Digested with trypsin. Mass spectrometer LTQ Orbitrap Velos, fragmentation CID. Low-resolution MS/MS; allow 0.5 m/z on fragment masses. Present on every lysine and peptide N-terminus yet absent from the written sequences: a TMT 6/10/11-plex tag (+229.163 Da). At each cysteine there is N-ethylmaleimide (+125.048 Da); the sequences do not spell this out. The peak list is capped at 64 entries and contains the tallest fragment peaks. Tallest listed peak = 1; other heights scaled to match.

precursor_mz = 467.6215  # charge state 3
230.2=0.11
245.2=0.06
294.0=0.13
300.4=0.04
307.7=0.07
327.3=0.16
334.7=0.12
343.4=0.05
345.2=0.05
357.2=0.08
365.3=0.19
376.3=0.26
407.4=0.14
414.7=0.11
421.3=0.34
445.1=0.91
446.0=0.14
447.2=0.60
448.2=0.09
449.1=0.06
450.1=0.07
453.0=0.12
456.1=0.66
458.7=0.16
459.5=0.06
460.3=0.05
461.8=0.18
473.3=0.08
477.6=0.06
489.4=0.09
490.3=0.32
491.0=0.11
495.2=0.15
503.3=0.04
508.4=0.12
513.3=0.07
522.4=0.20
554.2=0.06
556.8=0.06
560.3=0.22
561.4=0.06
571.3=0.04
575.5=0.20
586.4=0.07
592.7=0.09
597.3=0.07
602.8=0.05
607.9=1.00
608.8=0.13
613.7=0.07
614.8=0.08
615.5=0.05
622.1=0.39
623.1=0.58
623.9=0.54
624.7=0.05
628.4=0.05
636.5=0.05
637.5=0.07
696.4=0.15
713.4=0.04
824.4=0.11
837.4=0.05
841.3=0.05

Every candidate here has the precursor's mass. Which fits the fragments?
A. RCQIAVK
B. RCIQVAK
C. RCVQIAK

RCVQIAK, choice C. The b and y ion matches total 5 for A, 7 for B and 13 for C.

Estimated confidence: 0.99
Explained peaks: y1 (376.3) | b4++ (421.3) | y2 (447.2) | y2 iso1 (448.2) | precursor-H2O+++ (461.8) | y6++ (508.4) | b6++ (513.3) | y3 (560.3) | y3 iso1 (561.4) | a2 (586.4) | b2-NH3 (597.3) | b3-NH3 (696.4) | b3 (713.4) | b4 (841.3)